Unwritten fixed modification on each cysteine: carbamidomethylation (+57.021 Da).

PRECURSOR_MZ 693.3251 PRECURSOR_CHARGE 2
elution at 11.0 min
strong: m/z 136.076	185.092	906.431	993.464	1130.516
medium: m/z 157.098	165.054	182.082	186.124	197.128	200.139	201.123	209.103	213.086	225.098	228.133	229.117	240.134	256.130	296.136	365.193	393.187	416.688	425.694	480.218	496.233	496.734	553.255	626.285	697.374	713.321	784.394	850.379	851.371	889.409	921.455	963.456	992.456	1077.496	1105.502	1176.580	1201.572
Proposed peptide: (+42.01)-AAAHSPREENVY 0.99
Mods: acetylation on the N-terminus
Mass error: -1.1 ppm
Intensity explained: 71%
Backbone bonds with an ion: 7 of 11
Residues the ladder does not order: A1-A2, P6-E9
Peak assignments: 182.082: y1, 906.431: y7, 993.464: y8, 1130.516: y9, 185.092: b2, 256.130: b3, 393.187: b4, 480.218: b5, 496.233: b9++, 1105.502: b10, 553.255: b10++, 889.409: y7-NH3, 157.098: a2, 228.133: a3, 365.193: a4, 209.103: int AH, 225.098: int HS, 296.136: int AHS, 626.285: int PREEN, 136.076: immonium Y, 496.734: b9++ isotope

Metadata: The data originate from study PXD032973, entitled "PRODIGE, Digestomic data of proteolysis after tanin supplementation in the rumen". Species of origin: Medicago x varia. Which protease was used? None; the peptides were measured undigested.